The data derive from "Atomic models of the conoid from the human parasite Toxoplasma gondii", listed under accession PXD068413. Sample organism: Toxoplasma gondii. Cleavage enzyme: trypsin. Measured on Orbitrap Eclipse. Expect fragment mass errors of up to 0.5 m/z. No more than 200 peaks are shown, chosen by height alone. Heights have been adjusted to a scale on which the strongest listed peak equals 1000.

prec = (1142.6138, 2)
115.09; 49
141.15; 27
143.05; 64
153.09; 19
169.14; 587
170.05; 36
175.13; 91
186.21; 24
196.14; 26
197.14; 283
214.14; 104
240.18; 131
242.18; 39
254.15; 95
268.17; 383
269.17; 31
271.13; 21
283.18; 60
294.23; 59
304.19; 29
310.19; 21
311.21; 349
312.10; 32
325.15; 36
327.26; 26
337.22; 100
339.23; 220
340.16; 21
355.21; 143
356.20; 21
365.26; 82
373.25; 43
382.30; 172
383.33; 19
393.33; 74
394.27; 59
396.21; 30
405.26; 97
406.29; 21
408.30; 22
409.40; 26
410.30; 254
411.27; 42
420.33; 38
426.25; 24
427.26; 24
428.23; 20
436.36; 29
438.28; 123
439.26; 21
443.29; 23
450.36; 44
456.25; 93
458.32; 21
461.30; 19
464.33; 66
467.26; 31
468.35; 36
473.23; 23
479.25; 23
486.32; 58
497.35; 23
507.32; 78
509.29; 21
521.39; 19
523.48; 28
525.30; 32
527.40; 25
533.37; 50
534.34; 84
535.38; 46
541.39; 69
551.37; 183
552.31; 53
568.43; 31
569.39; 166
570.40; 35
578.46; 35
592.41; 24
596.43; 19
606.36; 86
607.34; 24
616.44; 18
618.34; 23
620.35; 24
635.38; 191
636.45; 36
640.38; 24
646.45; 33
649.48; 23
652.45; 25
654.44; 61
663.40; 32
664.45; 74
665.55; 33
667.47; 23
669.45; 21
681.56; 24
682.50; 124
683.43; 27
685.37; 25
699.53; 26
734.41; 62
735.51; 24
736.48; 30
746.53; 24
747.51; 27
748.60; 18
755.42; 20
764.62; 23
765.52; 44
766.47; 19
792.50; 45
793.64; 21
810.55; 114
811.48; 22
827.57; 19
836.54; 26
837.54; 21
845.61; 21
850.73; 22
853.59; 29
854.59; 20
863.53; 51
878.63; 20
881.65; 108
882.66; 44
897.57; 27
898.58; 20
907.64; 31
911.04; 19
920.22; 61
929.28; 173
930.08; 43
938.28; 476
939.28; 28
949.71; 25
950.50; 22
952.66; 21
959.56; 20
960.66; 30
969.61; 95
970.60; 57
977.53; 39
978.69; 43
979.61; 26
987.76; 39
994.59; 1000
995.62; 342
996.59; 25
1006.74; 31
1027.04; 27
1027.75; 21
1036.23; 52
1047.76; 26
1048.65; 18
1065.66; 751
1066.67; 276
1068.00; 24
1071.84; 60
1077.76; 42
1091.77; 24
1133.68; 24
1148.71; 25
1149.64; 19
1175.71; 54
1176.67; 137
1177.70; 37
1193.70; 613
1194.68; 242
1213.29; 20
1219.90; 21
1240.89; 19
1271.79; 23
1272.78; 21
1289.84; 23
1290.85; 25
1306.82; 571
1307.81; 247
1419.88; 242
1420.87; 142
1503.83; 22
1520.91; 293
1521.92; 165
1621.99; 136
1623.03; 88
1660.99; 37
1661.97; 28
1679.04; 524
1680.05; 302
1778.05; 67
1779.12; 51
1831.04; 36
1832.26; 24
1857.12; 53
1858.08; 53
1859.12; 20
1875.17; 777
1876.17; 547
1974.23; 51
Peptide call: AAAPVPVGTTLLQAPYVTETER 0.99
Precursor mass error: +0.9 ppm
Matched intensity: 61%
From protein: Uncharacterized protein (TGME49_293540, A0A125YQW3)
Position in protein: 613-634
Protein's organism: Toxoplasma gondii
Observed mass: 2283.213 Da
Stretches of unproven order: none
Identified fragments: 175.13 y1, 186.21 a3, 196.14 b3-H2O, 214.14 b3, 304.19 y2, 311.21 b4, 382.30 a5, 405.26 y3, 406.29 y3 M+1, 410.30 b5, 411.27 b5 M+1, 507.32 b6, 534.34 y4, 578.46 a7, 606.36 b7, 607.34 b7 M+1, 618.34 y5-NH3, 635.38 y5, 636.45 y5 M+1, 663.40 b8, 734.41 y6, 735.51 y6 M+1, 736.48 a9, 746.53 b9-H2O, 764.62 b9, 897.57 y7, 929.28 y17-H2O++, 938.28 y17++, 960.66 b11-H2O, 977.53 y8-NH3, 978.69 b11, 979.61 b11 M+1, 994.59 y8, 995.62 y8 M+1, 1065.66 y9, 1066.67 y9 M+1, 1091.77 b12, 1175.71 y10-H2O, 1176.67 y10-NH3, 1177.70 y10-NH3 M+1, 1193.70 y10, 1194.68 y10 M+1, 1219.90 b13, 1290.85 b14, 1306.82 y11, 1307.81 y11 M+1, 1419.88 y12, 1420.87 y12 M+1, 1503.83 y13-NH3, 1520.91 y13, 1521.92 y13 M+1, 1621.99 y14, 1623.03 y14 M+1, 1660.99 y15-H2O, 1679.04 y15, 1680.05 y15 M+1, 1778.05 y16, 1779.12 y16 M+1, 1857.12 y17-H2O, 1875.17 y17, 1876.17 y17 M+1, 1974.23 y18